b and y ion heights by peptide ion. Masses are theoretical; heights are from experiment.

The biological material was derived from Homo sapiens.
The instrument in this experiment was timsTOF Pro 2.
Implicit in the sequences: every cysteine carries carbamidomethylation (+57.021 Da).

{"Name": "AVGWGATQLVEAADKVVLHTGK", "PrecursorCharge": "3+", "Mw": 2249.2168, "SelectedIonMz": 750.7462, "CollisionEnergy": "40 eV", "ions": [[414.214,55,"b4"],[442.241,50,"y4"],[471.235,42,"b5"],[555.325,14,"y5"],[569.833,63,"y11 2+"],[654.393,43,"y6"],[683.888,49,"y13 2+"],[740.430,48,"y14 2+"],[753.462,56,"y7"],[804.459,68,"y15 2+"],[854.983,43,"y16 2+"],[881.557,20,"y8"],[890.502,69,"y17 2+"],[919.013,100,"y18 2+"],[996.584,34,"y9"],[1012.052,49,"y19 2+"],[1040.563,53,"y20 2+"],[1067.621,45,"y10"],[1112.573,36,"b11"],[1138.658,34,"y11"],[1267.700,37,"y12"],[1366.769,43,"y13"]]}

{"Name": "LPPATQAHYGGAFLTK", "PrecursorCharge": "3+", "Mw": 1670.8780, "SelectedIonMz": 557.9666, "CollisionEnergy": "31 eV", "ions": [[361.245,37,"y3"],[508.313,34,"y4"],[579.350,35,"y5"],[647.333,100,"y12 2+"],[682.852,69,"y13 2+"],[693.393,94,"y7"],[731.378,90,"y14 2+"],[779.904,52,"y15 2+"],[856.456,42,"y8"],[993.515,83,"y9"],[1064.552,20,"y10"],[1293.659,62,"y12"]]}

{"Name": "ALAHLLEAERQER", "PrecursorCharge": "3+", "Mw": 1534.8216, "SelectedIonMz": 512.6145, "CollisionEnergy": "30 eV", "ions": [[393.224,61,"b4"],[394.704,47,"y6 2+"],[432.220,33,"y3"],[459.225,36,"y7 2+"],[515.767,96,"y8 2+"],[572.309,59,"y9 2+"],[619.393,36,"b6"],[640.839,39,"y10 2+"],[676.357,100,"y11 2+"],[681.362,43,"b12 2+"],[717.364,16,"y5"],[732.900,52,"y12 2+"],[748.435,14,"b7"],[788.401,21,"y6"],[819.472,27,"b8"],[1030.528,19,"y8"]]}

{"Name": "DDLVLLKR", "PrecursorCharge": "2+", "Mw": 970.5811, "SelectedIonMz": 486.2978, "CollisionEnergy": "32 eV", "ions": [[344.145,35,"b3"],[416.298,63,"y3"],[529.382,38,"y4"],[628.450,42,"y5"],[741.535,100,"y6"]]}

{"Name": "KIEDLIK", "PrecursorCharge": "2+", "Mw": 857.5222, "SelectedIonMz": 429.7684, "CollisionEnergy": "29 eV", "ions": [[242.186,16,"b2"],[260.197,26,"y2"],[371.229,39,"b3"],[373.281,31,"y3"],[486.256,25,"b4"],[488.308,35,"y4"],[599.340,33,"b5"],[617.350,100,"y5"],[712.424,17,"b6"],[730.435,20,"y6"]]}

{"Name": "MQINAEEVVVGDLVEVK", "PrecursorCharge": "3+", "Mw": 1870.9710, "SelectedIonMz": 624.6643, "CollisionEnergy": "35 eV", "ions": [[246.181,27,"y2"],[375.224,50,"y3"],[429.750,47,"y8 2+"],[487.233,25,"b4"],[558.270,55,"b5"],[587.376,5,"y5"],[687.313,26,"b6"],[702.403,45,"y6"],[759.425,100,"y7"],[816.356,46,"b7"],[858.493,55,"y8"],[915.424,95,"b8"],[957.562,28,"y9"],[1014.492,26,"b9"],[1170.582,27,"b11"]]}

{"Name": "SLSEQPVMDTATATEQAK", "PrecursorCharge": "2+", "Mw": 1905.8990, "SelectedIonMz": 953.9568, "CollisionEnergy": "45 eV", "ions": [[475.251,52,"y4"],[545.257,77,"b5"],[576.299,74,"y5"],[642.309,49,"b6"],[741.378,33,"b7"],[748.384,42,"y7"],[819.421,83,"y8"],[872.418,45,"b8"],[920.468,100,"y9"],[1035.495,24,"y10"],[1331.615,40,"b13"],[1362.657,48,"y13"]]}

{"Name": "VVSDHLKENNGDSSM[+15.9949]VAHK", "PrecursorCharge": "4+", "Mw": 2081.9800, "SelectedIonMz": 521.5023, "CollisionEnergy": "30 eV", "ions": [[355.209,60,"y3"],[445.705,100,"y8 2+"],[588.259,79,"y11 2+"],[654.813,73,"b12 2+"],[688.345,38,"y6"],[775.377,46,"y7"],[890.404,40,"y8"],[908.484,43,"b8"],[1432.649,35,"y13"]]}

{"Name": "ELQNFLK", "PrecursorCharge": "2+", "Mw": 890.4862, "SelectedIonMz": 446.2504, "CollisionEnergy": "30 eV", "ions": [[260.197,19,"y2"],[407.265,38,"y3"],[485.235,35,"b4"],[521.308,87,"y4"],[632.304,43,"b5"],[649.367,100,"y5"],[762.451,21,"y6"]]}

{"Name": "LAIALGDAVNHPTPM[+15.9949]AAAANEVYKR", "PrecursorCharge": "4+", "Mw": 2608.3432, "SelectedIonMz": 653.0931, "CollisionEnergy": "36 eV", "ions": [[185.128,100,"b2"],[298.213,7,"b3"],[369.250,46,"b4"],[466.277,50,"y3"],[475.756,52,"y8 2+"],[511.275,64,"y9 2+"],[565.346,49,"y4"],[694.388,49,"y5"],[767.888,26,"y14 2+"],[808.431,26,"y6"],[836.417,61,"y15 2+"],[879.468,59,"y7"],[901.467,32,"b19 2+"],[942.973,80,"y17 2+"],[950.505,67,"y8"],[978.491,39,"y18 2+"],[1021.543,25,"y9"],[1064.516,54,"y20 2+"],[1092.580,14,"y10"],[1121.058,58,"y21 2+"],[1156.576,46,"y22 2+"]]}

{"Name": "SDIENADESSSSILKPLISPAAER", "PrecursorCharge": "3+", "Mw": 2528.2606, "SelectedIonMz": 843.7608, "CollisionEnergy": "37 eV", "ions": [[445.193,84,"b4"],[541.322,50,"y10 2+"],[543.289,72,"y5"],[559.236,57,"b5"],[630.273,30,"b6"],[630.321,62,"y6"],[784.954,82,"y15 2+"],[828.470,100,"y16 2+"],[874.342,39,"b8"],[893.939,70,"b17 2+"],[950.505,31,"y18 2+"],[953.541,50,"y9"],[986.023,60,"y19 2+"],[1043.045,74,"y20 2+"],[1107.566,58,"y21 2+"],[1448.639,45,"b14"]]}